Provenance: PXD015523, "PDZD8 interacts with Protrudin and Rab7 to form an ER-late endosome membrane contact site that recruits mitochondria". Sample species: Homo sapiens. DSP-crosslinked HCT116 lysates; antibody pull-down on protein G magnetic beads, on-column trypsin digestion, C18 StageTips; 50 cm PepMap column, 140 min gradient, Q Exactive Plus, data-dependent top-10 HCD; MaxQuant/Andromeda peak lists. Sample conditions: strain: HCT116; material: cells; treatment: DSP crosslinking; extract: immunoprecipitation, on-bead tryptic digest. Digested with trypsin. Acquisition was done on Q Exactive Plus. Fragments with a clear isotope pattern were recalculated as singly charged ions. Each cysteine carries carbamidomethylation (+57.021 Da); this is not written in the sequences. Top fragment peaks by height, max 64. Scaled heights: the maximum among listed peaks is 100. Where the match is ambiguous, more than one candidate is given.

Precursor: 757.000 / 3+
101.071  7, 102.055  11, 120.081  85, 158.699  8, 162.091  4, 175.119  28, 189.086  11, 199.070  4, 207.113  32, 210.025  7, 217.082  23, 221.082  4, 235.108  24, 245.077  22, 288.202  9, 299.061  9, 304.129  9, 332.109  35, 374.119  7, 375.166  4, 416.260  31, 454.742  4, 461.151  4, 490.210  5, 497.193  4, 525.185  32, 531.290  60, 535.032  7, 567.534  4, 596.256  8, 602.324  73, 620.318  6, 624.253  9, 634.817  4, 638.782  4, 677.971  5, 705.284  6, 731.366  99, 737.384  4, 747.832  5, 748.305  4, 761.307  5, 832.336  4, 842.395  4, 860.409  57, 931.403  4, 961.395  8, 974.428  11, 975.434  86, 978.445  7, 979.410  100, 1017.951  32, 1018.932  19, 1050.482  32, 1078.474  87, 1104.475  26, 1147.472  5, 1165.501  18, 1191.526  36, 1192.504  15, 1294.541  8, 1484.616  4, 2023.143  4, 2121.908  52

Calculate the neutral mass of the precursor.
It comes to 2267.978 Da, via (m/z − 1.00728) × 3.

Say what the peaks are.
Imm-Q (101.07); Imm-E (102.06); Imm-F (120.08); y_1 (175.12); int SE-CO (189.09); int SE-H2O (199.07); a_2 (207.11); int SE (217.08); b_2 (235.11); int DE (245.08); y_2 (288.20); b_3-H2O (304.13); int SED (332.11); int EDE (374.12); b_4-H2O (375.17); y_3 (416.26); int SEDE (461.15); b_9++ (490.21); y_4 (531.29); y_10++ (596.26); y_5 (602.32); b_6 (620.32); b_12-H2O++ (638.78); b_13++ (705.28); y_6 (731.37); b_14-NH3++ (761.31); y_7-H2O (842.40); y_7 (860.41); b_9-H2O (961.40); y_17++ (974.43); y_8 (975.43); b_9 (979.41); y_18++ (1017.95); a_10 (1050.48); b_10 (1078.47); y_9 (1104.48); b_11 (1165.50); y_10 (1191.53); b_12 (1294.54); y_19 (2121.91)

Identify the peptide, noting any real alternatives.
FSSAARDDEVSEDEEADQLR (99%)